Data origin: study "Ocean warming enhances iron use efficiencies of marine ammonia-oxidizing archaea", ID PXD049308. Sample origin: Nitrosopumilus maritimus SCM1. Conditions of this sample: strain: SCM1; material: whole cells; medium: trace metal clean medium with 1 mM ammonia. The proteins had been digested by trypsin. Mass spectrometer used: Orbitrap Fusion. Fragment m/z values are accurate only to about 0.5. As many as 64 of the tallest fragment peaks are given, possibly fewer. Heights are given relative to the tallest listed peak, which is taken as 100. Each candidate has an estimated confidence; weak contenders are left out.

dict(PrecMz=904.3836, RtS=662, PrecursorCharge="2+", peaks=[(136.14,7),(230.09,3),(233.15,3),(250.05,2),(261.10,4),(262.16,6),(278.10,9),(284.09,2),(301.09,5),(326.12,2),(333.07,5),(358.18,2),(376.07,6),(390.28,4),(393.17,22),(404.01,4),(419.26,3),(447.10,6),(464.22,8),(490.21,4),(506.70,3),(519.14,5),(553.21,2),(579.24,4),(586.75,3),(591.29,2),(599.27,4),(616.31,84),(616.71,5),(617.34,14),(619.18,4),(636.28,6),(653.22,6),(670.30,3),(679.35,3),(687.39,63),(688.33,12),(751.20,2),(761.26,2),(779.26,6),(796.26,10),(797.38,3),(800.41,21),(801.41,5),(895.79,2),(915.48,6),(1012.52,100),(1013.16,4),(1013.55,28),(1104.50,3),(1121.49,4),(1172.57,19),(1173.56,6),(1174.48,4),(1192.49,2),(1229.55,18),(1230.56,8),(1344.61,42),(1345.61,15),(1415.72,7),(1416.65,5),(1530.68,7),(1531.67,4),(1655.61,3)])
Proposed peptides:
1. YNDADGC[Carbamidomethyl]PDIAPEQSR: 99%
Calculated monoisotopic mass: 1806.7479 Da | Precursor mass error: +2.6 ppm | Explained intensity: 82% | Source protein: AAA ATPase containing von Willebrand factor type A (VWA) domain (Nmar_1528, A9A4X0) | Protein's organism: Nitrosopumilus maritimus | Stretches of unproven order: Y1-N2, S15-R16
Fragment assignments: 250.05: a2 | 261.10: b2-NH3 | 262.16: y2 | 278.10: b2 | 376.07: b3-NH3 | 390.28: y3 | 393.17: b3 | 447.10: b4-NH3 | 464.22: b4 | 506.70: y9^2+ | 519.14: y4 | 579.24: b5 | 586.75: y10^2+ | 599.27: y5-NH3 | 616.31: y5 | 619.18: b6-NH3 | 636.28: b6 | 670.30: y6-NH3 | 687.39: y6 | 688.33: y6 M+1 | 779.26: b7-NH3 | 796.26: b7 | 797.38: b7 M+1 | 800.41: y7 | 801.41: y7 M+1 | 915.48: y8 | 1012.52: y9 | 1104.50: b10-NH3 | 1121.49: b10 | 1172.57: y10 | 1173.56: y10 M+1 | 1192.49: b11 | 1229.55: y11 | 1230.56: y11 M+1 | 1344.61: y12 | 1345.61: y12 M+1 | 1415.72: y13 | 1416.65: y13 M+1 | 1530.68: y14 | 1531.67: y14 M+1